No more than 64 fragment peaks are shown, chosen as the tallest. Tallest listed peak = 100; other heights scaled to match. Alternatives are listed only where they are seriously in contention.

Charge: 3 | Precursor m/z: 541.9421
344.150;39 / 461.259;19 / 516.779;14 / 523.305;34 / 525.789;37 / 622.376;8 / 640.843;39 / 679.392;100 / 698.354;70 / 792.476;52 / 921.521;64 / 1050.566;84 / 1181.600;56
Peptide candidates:
* DLDVMEELGVKGYR (0.99)
Molecular formula: C70H114N18O24S; Theoretical neutral mass: 1622.7974 Da; Explained intensity: 100%; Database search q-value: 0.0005; Measured neutral mass: 1622.804 Da
Annotated peaks:
344.150;39 b_3 / 461.259;19 y_8(2+) / 516.779;14 y_9-H2O(2+) / 523.305;34 y_4 / 525.789;37 y_9(2+) / 622.376;8 y_5 / 640.843;39 y_11(2+) / 679.392;100 y_6 / 698.354;70 y_12(2+) / 792.476;52 y_7 / 921.521;64 y_8 / 1050.566;84 y_9 / 1181.600;56 y_10

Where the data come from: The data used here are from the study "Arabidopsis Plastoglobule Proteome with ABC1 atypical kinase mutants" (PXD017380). Species: Arabidopsis thaliana. Sample details: strain: Col-0; time: 2.5 weeks growth; medium: soil, 16 hour photoperiod. The proteins underwent trypsin digestion. The peptides were measured on Q Exactive.